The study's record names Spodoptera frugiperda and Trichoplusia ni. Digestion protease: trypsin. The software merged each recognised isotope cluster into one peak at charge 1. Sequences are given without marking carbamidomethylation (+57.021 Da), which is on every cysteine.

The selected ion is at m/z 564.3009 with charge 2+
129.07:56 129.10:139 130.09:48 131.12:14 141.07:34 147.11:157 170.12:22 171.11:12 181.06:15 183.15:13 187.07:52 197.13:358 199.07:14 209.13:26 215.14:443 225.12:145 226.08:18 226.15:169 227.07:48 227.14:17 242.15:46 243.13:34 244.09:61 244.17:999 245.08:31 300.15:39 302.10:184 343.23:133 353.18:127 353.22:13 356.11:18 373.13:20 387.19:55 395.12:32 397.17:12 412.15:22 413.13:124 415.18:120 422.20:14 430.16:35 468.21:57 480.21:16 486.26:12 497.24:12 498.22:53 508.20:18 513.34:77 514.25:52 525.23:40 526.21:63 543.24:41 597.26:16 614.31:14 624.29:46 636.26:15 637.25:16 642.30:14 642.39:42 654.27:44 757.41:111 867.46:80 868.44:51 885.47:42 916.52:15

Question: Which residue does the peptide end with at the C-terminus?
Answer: Lysine (K).

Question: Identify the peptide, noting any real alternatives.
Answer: ELQDEGLVPK 99%

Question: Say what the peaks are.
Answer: 147.11 is y1, 244.17 is y2, 343.23 is y3, 513.34 is y5, 757.41 is y7, 885.47 is y8, 243.13 is b2, 129.10 is y1-H2O, 130.09 is y1-NH3, 226.15 is y2-H2O, 227.14 is y2-NH3, 867.46 is y8-H2O, 868.44 is y8-NH3, 225.12 is b2-H2O, 353.18 is b3-H2O, 468.21 is b4-H2O, 654.27 is b6-H2O, 215.14 is a2, 171.11 is internal GL, 187.07 is internal EG, 197.13 is internal VP, 227.07 is internal DE-H2O, 242.15 is internal LQ, 244.09 is internal QD, 245.08 is internal DE, 300.15 is internal EGL, 302.10 is internal DEG, 373.13 is internal QDE, 415.18 is internal DEGL, 430.16 is internal QDEG